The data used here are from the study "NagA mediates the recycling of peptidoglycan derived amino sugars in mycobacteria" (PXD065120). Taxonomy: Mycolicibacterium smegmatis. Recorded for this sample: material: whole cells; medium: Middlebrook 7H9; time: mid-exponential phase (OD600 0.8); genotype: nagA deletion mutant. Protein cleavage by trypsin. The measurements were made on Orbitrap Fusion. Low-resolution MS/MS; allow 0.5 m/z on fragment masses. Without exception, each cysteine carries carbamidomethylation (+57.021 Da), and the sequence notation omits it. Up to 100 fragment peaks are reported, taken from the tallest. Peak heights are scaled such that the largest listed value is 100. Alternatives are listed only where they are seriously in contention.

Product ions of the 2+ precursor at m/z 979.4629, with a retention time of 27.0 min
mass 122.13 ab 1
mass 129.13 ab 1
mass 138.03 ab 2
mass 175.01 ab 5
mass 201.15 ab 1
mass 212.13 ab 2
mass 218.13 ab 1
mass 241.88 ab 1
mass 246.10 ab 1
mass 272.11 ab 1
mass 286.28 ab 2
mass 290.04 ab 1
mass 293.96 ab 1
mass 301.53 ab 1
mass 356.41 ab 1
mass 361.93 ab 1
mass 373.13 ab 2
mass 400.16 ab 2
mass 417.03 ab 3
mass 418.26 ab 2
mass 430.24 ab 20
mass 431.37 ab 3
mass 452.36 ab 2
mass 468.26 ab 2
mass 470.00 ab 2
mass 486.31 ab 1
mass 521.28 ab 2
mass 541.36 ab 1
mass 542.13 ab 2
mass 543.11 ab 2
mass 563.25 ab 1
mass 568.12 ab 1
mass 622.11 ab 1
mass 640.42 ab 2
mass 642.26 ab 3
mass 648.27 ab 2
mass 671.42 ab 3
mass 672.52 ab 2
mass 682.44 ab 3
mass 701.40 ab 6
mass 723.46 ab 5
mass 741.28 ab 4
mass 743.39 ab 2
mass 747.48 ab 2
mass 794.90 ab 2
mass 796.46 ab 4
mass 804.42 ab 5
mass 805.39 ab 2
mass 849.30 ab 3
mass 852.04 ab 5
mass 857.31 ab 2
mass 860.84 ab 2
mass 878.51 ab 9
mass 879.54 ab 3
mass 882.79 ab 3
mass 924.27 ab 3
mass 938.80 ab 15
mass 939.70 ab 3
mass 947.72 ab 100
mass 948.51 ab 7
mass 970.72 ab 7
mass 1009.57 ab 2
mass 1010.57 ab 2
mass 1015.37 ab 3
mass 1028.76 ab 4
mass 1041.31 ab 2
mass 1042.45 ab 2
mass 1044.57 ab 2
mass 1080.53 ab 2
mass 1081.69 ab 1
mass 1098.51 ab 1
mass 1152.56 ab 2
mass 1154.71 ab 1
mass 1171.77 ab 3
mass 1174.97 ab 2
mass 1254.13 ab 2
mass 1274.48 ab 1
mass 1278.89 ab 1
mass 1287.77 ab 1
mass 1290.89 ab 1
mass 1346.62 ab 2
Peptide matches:
* RGSVAHDEM[Oxidation]YPGPDGVVR, fairly confident
Modifications: oxidation on M9; Molecular formula: C82H128N26O28S; Calculated mass: 1956.9112 Da; Intensity explained: 13%; Backbone bonds with an ion: 5 of 17; Protein's organism: Mycolicibacterium smegmatis; Precursor neutral mass: 1956.911 Da; Stretches of unproven order: R1-D7, E8-Y10, P11-G12, P13-D14, G15-V17
Fragment ions: 175.01 y1; 430.24 y4; 431.37 y4 M+1; 642.26 y6; 682.44 y7-17; 723.46 b7; 796.46 y8